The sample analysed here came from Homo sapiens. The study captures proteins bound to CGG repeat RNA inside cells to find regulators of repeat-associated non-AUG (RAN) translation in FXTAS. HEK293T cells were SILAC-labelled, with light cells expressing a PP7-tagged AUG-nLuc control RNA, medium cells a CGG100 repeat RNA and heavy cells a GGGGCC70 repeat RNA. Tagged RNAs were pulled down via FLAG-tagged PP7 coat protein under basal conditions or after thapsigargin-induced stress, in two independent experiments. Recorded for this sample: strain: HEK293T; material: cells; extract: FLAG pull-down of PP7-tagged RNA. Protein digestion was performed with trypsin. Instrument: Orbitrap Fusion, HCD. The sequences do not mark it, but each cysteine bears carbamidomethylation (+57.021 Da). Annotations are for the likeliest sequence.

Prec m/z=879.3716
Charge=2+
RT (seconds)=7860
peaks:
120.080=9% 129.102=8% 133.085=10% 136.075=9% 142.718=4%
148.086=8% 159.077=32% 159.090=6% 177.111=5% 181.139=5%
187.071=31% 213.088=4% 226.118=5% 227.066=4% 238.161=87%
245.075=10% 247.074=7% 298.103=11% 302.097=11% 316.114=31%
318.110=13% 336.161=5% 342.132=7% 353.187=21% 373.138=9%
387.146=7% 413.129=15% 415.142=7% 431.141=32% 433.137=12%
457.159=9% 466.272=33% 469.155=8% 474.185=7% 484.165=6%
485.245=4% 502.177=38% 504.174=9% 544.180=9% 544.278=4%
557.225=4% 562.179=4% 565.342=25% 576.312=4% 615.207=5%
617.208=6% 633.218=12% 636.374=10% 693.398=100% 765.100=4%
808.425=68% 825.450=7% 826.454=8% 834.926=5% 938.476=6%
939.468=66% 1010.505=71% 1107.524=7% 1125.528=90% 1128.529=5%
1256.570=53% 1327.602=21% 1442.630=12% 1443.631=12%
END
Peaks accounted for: 693.398 is y7, 1125.528 is y11, 238.161 is y2, 1010.505 is y10, 808.425 is y8, 939.468 is y9, 1256.570 is y12, 502.177 is b5, 466.272 is y4, 431.141 is b4, 159.077 is a2, 187.071 is b2, 316.114 is b3, 565.342 is y5, 353.187 is y3, 1327.602 is y13, 413.129 is b4-H2O, 318.110 is internal-DAM, 433.137 is internal-DAMD, 633.218 is b6, 1442.630 is y14, 1443.631 is y14 M+1, 298.103 is b3-H2O, 636.374 is y6, 245.075 is internal-ED, 474.185 is a5, 1107.524 is y11-H2O, 247.074 is internal-MD, 484.165 is b5-H2O, 615.207 is b6-H2O, 181.139 is y1, 336.161 is y3-NH3, 227.066 is internal-ED-H2O
Plausible peptides:
  DAEDAMDAMDGAVLDGR(+6.02) (99%)
Mods: a heavy SILAC label on R17; Calculated mass: 1756.7339 Da; Mass error: -3.0 ppm; Explained intensity: 82%; Bond coverage: 15 of 16; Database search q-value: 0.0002; Observed mass: 1756.729 Da